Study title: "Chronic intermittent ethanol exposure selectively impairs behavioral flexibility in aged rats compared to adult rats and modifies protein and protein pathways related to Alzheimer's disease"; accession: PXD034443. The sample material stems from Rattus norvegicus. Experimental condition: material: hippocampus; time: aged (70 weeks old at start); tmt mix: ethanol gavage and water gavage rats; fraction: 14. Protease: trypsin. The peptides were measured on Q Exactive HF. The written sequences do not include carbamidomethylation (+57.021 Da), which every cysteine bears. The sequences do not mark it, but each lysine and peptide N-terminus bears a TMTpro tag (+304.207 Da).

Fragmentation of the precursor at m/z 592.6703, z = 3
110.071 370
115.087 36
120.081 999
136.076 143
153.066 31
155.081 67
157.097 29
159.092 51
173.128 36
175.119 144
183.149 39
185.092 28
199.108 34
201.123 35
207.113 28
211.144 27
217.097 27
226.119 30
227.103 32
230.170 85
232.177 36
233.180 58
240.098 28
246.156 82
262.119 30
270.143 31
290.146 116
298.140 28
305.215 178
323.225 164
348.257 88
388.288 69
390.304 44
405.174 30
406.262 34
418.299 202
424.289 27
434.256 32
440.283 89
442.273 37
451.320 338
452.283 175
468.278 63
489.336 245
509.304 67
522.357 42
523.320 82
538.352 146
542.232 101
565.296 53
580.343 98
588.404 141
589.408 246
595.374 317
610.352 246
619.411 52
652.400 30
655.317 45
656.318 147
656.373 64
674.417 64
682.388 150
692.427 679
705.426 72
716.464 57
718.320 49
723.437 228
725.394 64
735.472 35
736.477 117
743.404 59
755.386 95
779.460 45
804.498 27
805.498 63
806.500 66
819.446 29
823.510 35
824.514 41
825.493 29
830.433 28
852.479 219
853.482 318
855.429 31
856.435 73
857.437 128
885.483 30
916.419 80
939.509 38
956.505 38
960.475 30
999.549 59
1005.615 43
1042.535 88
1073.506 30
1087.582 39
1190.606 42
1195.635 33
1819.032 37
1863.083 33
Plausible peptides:
  IAVFSVTVLHDDR	firm
PTMs: only the fixed ones
Precursor error: -0.6 ppm
Bonds covered: 10 of 12
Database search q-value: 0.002
Precursor neutral mass: 1774.989 Da
Order not fixed by the main ion series: S5-V6, T7-V8
Peak labels:
110.071  Imm-H
120.081  Imm-F
175.119  y1
290.146  y2
305.215  tag ion
390.304  a1
405.174  y3
418.299  b1
489.336  b2
542.232  y4
588.404  b3
655.317  y5
735.472  b4
804.498  b5-18
855.429  y7